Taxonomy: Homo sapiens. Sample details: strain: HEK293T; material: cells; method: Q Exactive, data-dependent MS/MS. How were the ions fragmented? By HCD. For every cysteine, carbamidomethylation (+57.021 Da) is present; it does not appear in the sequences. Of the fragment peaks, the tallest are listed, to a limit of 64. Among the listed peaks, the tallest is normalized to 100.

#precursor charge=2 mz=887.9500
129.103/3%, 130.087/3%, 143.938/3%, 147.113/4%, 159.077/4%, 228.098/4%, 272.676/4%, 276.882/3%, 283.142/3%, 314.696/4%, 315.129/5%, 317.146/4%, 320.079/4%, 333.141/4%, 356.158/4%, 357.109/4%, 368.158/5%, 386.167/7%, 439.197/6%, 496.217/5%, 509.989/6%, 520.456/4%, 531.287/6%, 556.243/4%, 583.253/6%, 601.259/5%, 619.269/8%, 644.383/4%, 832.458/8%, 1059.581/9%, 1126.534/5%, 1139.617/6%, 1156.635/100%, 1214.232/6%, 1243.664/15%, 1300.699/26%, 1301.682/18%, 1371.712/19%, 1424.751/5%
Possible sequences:
#1 ASSSAAGSPGGLTSLQQQK (99%)
Chemical formula: C72H123N23O29; Calculated monoisotopic mass: 1773.8857 Da; Mass error: -0.1 ppm; Explained intensity: 73%; Protein match: Vacuolar protein sorting-associated protein 37A (VPS37A, Q8NEZ2); Position in protein: 11-29; Order taken from the database: A1-S2, G10-L12, T13-S14
Ions assigned: 129.103 [y1-H2O] | 130.087 [y1-NH3] | 147.113 [y1] | 159.077 [b2] | 228.098 [b3-H2O] | 315.129 [b4-H2O] | 317.146 [SSAA internal] | 333.141 [b4] | 386.167 [b5-H2O] | 531.287 [y4] | 601.259 [b8-H2O] | 619.269 [b8] | 644.383 [y5] | 832.458 [y7] | 1059.581 [y10] | 1139.617 [y11-NH3] | 1156.635 [y11] | 1243.664 [y12] | 1300.699 [y13] | 1371.712 [y14] | 1424.751 [y15-H2O]